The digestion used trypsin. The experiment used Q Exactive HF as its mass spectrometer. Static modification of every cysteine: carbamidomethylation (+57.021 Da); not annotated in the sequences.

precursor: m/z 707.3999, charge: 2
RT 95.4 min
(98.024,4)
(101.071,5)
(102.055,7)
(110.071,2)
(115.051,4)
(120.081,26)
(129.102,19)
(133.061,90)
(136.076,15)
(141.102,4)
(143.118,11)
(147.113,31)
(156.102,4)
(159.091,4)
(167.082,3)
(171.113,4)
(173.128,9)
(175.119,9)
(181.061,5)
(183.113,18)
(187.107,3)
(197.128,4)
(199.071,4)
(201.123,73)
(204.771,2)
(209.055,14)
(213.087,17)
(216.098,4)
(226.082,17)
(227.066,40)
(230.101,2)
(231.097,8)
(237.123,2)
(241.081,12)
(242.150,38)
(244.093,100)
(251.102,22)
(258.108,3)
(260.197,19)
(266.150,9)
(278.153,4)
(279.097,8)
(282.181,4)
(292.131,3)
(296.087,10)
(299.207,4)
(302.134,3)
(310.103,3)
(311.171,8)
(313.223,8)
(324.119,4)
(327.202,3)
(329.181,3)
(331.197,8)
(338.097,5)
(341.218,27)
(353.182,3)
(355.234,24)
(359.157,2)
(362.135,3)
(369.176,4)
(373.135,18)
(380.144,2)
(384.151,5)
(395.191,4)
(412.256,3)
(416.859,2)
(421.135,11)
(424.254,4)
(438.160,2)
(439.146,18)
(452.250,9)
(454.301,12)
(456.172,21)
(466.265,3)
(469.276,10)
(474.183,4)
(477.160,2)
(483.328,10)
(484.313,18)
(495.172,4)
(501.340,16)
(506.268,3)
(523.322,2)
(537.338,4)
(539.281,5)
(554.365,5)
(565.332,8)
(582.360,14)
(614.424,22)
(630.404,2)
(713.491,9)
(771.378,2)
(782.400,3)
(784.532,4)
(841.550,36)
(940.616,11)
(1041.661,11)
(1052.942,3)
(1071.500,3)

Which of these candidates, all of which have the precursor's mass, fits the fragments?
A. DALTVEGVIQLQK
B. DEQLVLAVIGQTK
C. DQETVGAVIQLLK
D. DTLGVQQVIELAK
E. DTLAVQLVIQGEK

Best fit: C

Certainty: very high, 99%
What each peak is:
244.09  b2
227.07  b2-NH3
841.55  y8
147.11  y1
341.22  int. VIQ
355.23  int. IQL
614.42  y5
456.17  b4-H2O
129.10  y1-H2O
260.20  y2
484.31  y4-NH3
373.14  b3
226.08  b2-H2O
501.34  y4
454.30  int. VIQL
940.62  y9
1041.66  y10
483.33  y4-H2O
713.49  y6
102.06  immonium E
101.07  immonium Q
216.10  a2
784.53  y7
474.18  b4
329.18  int. TVGA
327.20  int. VGAV
412.26  int. AVIQ
359.16  int. QET